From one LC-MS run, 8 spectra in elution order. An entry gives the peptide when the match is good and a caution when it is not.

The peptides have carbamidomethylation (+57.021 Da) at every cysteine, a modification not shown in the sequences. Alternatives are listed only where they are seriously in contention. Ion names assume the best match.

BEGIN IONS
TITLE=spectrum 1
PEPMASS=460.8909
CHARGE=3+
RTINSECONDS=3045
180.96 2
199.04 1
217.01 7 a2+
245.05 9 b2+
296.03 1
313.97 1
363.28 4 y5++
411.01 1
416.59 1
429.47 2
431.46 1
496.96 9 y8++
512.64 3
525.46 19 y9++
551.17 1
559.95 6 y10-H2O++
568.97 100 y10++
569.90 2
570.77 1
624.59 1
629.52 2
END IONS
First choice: DESGPGIVYRKC
How sure: 90%
Mods: only the fixed ones
Monoisotopic mass: 1379.6503 Da
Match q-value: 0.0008
Protein match: Actin (act1, P10989)
Protein's organism: Schizosaccharomyces pombe
Specificity: one end was not made by the enzyme

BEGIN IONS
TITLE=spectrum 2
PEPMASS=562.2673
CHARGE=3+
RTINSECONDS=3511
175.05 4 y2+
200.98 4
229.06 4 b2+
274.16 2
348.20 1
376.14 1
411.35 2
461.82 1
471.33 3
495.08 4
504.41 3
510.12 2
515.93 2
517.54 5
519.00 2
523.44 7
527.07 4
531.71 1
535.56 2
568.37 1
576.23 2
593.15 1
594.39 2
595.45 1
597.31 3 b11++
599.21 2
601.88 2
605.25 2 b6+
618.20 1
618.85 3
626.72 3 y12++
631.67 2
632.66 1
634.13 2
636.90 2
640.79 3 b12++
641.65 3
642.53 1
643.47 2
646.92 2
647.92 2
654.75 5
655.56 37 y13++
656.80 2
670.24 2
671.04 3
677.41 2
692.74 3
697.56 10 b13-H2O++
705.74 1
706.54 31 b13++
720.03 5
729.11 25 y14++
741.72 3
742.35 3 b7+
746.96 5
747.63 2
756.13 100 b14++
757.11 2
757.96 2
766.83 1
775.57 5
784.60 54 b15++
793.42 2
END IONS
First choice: [+42.0106]-DAFGTAHRAHSSMVGV
How sure: 85%
Could also be: something else (confidence 15%)
Mods: acetylation on the N-terminus
Monoisotopic mass: 1683.7787 Da
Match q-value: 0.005
Protein match: Phosphoglycerate kinase (pgk1, O60101)
Protein's organism: Schizosaccharomyces pombe

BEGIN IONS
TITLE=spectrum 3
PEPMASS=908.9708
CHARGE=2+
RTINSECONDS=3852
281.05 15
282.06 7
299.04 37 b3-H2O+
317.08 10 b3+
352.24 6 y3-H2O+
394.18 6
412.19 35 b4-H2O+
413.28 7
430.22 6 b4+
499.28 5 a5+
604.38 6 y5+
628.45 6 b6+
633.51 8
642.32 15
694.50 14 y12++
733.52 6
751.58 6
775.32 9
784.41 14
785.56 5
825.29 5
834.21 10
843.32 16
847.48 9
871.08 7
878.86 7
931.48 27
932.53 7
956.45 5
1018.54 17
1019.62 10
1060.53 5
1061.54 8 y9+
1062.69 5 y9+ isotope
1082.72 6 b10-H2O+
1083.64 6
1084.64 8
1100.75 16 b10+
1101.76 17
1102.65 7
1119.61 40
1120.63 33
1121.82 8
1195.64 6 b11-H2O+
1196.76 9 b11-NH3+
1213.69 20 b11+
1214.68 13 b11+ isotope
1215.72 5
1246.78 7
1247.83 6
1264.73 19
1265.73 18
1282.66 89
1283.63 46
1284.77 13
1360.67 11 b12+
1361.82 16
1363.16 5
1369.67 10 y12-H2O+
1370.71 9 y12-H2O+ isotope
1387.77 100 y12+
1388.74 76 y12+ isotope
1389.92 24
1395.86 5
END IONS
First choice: NTTIPTKKSEIFSTYS
How sure: 99%
Mods: none
Monoisotopic mass: 1815.9254 Da
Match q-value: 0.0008
Protein match: Probable heat shock protein ssa2 (ssa2, O59855)
Protein's organism: Schizosaccharomyces pombe
Specificity: one end was not made by the enzyme

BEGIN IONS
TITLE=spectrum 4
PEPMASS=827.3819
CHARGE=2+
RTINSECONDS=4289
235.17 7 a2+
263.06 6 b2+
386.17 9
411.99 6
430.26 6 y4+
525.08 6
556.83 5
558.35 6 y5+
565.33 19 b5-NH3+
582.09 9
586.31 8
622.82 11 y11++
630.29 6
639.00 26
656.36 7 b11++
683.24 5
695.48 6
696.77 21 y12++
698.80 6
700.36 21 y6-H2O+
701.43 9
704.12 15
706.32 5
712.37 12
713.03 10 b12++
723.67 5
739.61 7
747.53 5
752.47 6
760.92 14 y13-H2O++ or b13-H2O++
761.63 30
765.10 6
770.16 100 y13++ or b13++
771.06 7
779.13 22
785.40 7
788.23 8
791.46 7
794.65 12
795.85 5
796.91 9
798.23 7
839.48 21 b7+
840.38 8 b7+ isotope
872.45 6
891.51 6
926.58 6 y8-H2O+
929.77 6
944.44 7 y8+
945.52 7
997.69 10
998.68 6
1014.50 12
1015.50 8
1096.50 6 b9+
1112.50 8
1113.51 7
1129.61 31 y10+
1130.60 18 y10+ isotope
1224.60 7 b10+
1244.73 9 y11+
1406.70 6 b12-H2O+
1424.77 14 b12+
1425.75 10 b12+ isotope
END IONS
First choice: DFFN[+0.9840]GKEPCKSINP
How sure: 99%
Mods: deamidation on N4
Monoisotopic mass: 1652.7505 Da
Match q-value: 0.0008

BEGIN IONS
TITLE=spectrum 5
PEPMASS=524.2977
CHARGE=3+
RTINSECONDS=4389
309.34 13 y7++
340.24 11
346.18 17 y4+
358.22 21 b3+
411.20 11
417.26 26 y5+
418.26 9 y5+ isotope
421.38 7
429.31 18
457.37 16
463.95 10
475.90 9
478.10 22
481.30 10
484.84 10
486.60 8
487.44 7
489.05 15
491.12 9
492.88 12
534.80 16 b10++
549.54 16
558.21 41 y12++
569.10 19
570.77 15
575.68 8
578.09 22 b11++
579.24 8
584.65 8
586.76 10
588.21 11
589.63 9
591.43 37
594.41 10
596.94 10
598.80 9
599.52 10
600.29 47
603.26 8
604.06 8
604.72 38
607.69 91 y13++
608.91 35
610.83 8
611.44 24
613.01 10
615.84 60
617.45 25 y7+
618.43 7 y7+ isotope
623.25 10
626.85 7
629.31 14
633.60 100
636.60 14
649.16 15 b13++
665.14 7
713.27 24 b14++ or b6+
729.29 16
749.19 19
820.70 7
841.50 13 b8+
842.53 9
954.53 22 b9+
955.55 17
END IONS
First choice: [+42.0106]-DSLVQKAGIISAAKAG
How sure: 80%
Could also be: something else (confidence 20%)

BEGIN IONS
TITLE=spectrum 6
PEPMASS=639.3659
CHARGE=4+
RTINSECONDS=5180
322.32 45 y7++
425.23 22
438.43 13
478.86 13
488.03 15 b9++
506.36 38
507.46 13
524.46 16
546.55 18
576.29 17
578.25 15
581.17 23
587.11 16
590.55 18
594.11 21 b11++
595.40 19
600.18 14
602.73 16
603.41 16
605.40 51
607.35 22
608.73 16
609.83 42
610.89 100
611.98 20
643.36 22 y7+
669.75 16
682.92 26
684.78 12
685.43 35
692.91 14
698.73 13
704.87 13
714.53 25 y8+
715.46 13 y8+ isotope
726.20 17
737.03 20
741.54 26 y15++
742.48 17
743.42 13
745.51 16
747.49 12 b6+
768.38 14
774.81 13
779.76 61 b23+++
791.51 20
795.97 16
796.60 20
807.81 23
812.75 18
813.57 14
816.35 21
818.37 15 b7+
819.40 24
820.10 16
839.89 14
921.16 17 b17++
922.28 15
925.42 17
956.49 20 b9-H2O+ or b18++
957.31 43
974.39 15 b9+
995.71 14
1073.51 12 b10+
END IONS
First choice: DM[+15.9949]RQTVAVGVIKAVEKVAPGAAKVT
How sure: 99%
Mods: oxidation on M2
Monoisotopic mass: 2553.4312 Da
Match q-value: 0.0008
Specificity: one end was not made by the enzyme

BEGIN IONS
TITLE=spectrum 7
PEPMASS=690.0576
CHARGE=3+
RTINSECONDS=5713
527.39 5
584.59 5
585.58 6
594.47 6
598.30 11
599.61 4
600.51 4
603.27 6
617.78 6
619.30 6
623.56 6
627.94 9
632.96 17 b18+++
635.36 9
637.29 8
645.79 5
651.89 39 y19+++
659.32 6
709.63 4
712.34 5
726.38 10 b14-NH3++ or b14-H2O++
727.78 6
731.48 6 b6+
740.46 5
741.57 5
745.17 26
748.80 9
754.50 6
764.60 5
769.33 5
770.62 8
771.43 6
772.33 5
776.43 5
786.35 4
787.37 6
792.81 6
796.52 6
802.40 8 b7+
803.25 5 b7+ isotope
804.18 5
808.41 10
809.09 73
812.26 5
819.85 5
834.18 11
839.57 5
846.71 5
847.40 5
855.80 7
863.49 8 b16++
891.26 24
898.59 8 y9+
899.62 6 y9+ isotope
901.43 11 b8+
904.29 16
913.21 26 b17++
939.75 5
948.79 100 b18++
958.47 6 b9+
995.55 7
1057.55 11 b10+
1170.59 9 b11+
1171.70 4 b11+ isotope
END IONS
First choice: DMRQTVAVGVIKAVEKVAPG
How sure: 99%
Mods: none
Monoisotopic mass: 2067.1510 Da
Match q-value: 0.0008
Specificity: one end was not made by the enzyme

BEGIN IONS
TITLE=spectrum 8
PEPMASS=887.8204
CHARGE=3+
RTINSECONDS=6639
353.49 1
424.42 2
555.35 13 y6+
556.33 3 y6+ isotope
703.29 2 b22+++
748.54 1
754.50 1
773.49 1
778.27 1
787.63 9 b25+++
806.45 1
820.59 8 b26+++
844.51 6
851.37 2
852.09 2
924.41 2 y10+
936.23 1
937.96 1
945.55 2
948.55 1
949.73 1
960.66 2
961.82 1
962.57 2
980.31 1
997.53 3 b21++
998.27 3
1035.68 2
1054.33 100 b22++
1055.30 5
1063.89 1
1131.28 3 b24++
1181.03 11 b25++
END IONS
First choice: DALSHVSTGGGASLELLEGKALPGVVAL
How sure: 90%
Mods: none
Monoisotopic mass: 2660.4385 Da
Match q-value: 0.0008
Protein match: Phosphoglycerate kinase (pgk1, O60101)
Protein's organism: Schizosaccharomyces pombe
Specificity: one end was not made by the enzyme

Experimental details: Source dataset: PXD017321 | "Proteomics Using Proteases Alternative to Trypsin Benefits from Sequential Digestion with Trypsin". The analysed material came from Schizosaccharomyces pombe OY26. Experimental condition: strain: oy26; material: whole cell lysate; extract: in-gel digest with AspN. The sample was digested using Asp-N. Peptides were fragmented with CID and the spectra were recorded on LTQ Orbitrap Elite. Fragment masses are of low resolution, good to about 0.5 m/z.